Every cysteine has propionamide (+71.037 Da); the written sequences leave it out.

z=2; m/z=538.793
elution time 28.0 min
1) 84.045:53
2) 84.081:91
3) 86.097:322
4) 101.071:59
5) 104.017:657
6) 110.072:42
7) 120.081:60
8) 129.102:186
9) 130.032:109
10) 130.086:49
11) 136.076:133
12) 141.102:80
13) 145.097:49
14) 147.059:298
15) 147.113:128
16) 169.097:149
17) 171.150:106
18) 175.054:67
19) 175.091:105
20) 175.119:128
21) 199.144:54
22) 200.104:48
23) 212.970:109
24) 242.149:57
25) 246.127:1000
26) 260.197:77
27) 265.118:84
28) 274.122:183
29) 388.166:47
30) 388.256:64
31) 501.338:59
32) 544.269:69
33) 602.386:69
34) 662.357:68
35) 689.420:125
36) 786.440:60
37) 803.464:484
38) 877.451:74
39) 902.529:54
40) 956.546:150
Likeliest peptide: CVNSTLQIK (0.99)
Modifications: only the fixed ones | Theoretical neutral mass: 1075.5696 Da | Bond coverage: 8 of 8 | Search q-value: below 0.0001 | Protein: Adenylyl cyclase-associated protein 1 (CAP1, Q3SYV4) | Taxon: Bos taurus | Precursor neutral mass: 1075.571 Da
Ions assigned:
1) 84.045:53 [immonium Q-NH3]
2) 84.081:91 [immonium K-NH3]
3) 86.097:322 [immonium L/I]
4) 101.071:59 [immonium Q]
5) 104.017:657 [unknown]
6) 110.072:42 [unknown]
7) 120.081:60 [unknown]
8) 129.102:186 [y1-H2O]
9) 130.032:109 [unknown]
10) 130.086:49 [y1-NH3]
11) 136.076:133 [unknown]
12) 141.102:80 [unknown]
13) 145.097:49 [unknown]
14) 147.059:298 [a1]
15) 147.113:128 [y1]
16) 169.097:149 [unknown]
17) 171.150:106 [unknown]
18) 175.054:67 [unknown]
19) 175.091:105 [unknown]
20) 175.119:128 [unknown]
21) 199.144:54 [unknown]
22) 200.104:48 [unknown]
23) 212.970:109 [unknown]
24) 242.149:57 [internal-LQ]
25) 246.127:1000 [a2]
26) 260.197:77 [y2]
27) 265.118:84 [unknown]
28) 274.122:183 [b2]
29) 388.166:47 [b3]
30) 388.256:64 [y3]
31) 501.338:59 [y4]
32) 544.269:69 [unknown]
33) 602.386:69 [y5]
34) 662.357:68 [unknown]
35) 689.420:125 [y6]
36) 786.440:60 [y7-NH3]
37) 803.464:484 [y7]
38) 877.451:74 [unknown]
39) 902.529:54 [y8]
40) 956.546:150 [unknown]

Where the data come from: The sample material stems from Bos taurus. Conditions of this sample: strain: German Holstein; material: kidney cortex and medulla; medium: total mixed ration, 15% crude protein. For digestion, trypsin was used. Instrument of acquisition: Q Exactive HF.